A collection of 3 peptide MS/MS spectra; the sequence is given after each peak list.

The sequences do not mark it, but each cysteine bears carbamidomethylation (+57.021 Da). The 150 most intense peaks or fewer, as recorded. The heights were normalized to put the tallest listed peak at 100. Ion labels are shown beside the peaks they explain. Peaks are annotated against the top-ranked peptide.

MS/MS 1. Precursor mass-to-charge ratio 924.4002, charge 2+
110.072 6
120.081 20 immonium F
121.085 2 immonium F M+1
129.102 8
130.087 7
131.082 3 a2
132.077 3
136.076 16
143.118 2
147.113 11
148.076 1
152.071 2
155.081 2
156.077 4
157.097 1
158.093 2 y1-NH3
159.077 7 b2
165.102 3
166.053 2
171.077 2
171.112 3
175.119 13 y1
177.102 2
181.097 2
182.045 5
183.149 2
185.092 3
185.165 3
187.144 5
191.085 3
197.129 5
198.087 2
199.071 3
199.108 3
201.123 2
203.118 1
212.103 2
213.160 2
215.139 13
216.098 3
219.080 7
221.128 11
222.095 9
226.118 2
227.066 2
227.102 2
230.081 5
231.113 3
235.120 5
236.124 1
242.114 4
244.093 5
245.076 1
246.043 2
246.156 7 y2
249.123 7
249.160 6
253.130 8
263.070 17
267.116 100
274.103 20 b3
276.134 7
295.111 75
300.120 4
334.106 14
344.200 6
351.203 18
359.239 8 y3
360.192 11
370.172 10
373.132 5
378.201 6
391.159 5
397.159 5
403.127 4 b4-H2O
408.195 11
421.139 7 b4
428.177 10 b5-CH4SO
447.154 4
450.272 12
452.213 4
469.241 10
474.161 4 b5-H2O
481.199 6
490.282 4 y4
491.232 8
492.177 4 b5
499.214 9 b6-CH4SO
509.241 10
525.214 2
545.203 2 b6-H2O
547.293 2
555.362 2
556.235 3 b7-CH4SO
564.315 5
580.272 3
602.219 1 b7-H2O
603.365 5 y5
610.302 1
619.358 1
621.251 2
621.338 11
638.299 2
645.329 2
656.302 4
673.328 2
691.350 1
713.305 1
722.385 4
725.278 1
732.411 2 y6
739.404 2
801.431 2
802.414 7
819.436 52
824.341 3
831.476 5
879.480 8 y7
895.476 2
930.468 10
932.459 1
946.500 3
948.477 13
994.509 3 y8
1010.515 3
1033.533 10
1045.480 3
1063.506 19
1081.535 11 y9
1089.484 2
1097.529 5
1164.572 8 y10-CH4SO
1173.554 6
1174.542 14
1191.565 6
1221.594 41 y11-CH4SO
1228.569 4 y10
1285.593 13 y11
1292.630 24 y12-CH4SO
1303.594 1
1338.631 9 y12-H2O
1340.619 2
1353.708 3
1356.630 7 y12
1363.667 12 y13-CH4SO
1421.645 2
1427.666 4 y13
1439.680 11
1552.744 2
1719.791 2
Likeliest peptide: SADM(+15.99)AAGM(+15.99)SDFELMLAR
Chance of being right: 99%
Cleavages seen: 15 of 16; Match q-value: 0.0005; Residues whose order the peaks leave open: S1-A2

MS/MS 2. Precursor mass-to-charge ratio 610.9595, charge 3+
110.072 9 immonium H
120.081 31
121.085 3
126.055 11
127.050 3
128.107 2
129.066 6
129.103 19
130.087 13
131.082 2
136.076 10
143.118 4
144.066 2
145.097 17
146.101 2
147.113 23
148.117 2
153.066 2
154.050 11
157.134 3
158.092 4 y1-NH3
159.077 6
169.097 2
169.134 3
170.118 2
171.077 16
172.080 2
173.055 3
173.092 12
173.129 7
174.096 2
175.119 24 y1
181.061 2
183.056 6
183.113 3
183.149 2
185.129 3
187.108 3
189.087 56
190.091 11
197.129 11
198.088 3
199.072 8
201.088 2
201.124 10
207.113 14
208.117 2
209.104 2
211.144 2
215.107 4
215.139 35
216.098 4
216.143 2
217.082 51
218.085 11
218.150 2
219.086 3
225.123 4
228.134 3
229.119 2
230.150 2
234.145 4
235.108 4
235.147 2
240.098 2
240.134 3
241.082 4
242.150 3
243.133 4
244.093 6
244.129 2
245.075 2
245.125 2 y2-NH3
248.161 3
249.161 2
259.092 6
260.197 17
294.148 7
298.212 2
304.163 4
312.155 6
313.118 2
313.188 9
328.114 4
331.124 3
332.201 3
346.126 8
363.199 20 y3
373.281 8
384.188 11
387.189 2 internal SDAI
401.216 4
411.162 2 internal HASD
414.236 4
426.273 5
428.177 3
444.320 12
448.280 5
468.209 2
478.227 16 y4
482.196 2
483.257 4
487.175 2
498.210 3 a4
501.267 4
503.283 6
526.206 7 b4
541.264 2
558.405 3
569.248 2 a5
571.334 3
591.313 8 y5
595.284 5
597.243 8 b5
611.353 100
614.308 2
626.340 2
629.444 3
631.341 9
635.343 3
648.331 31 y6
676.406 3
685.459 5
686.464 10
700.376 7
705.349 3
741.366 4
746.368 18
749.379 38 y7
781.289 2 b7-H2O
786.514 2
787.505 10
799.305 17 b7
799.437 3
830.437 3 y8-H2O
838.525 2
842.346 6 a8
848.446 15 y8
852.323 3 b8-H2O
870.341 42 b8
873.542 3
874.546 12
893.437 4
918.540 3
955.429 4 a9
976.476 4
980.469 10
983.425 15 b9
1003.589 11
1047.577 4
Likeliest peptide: CDIHASDAIVTGIDTSR
Chance of being right: 99%
Cleavages seen: 11 of 16; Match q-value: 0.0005; Residues whose order the peaks leave open: C1-H4, S6-D7, T15-S16

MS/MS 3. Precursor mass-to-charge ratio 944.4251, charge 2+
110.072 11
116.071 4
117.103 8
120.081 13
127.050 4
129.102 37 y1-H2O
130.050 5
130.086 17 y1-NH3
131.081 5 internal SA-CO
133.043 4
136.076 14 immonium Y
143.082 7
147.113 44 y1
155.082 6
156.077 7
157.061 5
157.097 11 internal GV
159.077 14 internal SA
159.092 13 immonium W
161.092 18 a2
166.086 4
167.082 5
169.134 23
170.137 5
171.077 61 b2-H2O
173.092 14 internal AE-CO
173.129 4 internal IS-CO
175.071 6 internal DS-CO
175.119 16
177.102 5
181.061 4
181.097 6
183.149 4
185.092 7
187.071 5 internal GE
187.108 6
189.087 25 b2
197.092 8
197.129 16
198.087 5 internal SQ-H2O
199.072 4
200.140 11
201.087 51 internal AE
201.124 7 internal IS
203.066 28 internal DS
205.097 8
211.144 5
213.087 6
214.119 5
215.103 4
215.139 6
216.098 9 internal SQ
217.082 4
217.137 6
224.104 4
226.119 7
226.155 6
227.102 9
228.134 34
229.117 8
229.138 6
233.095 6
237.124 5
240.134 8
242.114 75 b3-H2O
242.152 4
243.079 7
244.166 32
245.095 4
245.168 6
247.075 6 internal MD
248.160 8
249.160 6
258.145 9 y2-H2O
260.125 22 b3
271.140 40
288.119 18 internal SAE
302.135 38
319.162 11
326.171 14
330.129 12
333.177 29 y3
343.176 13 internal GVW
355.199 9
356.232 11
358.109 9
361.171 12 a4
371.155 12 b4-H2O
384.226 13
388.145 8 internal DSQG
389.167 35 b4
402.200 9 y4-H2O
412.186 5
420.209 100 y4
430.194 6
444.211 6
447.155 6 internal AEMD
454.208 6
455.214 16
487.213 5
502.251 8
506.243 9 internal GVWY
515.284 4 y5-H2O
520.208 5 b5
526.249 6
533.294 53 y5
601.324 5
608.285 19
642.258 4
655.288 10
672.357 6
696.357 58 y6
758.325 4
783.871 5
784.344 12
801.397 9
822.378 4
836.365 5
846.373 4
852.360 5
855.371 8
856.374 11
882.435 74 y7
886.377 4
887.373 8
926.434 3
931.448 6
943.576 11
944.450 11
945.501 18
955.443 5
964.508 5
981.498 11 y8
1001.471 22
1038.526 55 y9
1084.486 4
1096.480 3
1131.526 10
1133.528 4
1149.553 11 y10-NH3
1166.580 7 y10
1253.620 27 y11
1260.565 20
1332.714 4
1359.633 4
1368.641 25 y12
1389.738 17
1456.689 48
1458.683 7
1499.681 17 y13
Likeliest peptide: TSAEMDSQGVWYISGEK
Chance of being right: 99%
Cleavages seen: 14 of 16; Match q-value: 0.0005; Residues whose order the peaks leave open: T1-S2, G15-E16

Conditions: Species listed for the study: Spodoptera frugiperda and Trichoplusia ni. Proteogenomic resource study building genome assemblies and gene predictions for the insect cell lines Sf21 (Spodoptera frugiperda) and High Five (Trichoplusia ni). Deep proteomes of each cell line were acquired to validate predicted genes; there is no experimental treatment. Proteins were digested with trypsin. The peak lists were processed by MaxQuant, which moves fragments of known charge to their 1+ m/z.